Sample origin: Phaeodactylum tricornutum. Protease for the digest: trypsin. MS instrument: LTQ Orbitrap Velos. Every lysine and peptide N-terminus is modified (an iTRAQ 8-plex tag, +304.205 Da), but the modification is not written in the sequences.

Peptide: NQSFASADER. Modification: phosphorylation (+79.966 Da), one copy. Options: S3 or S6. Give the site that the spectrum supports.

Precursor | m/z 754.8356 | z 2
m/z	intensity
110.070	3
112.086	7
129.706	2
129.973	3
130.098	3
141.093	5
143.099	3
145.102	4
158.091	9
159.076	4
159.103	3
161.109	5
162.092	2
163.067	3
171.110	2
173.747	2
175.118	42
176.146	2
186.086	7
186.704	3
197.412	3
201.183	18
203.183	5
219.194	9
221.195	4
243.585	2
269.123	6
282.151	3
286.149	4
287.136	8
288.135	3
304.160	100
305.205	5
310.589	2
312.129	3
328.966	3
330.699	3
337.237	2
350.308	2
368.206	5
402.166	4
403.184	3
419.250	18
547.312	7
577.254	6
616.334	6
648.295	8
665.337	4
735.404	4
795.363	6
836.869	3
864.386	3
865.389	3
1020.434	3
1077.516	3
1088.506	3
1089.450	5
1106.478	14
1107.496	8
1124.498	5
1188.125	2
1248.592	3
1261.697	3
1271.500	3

Ion(s) y5 at 577.254, y6 at 648.295 and y7 at 795.363: match for S3, no match for S6. Site assignment: S3 (NQS[Phospho]FASADER).

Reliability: 99%
Matched peaks: 112.086 (immonium R-NH3), 158.091 (y1-NH3), 159.076 (int. AS), 175.118 (y1), 286.149 (y2-H2O), 287.136 (y2-NH3), 304.160 (y2), 419.250 (b1), 547.312 (b2), 577.254 (y5), 616.334 (b3-H3PO4), 648.295 (y6), 795.363 (y7), 864.386 (y8-H3PO4)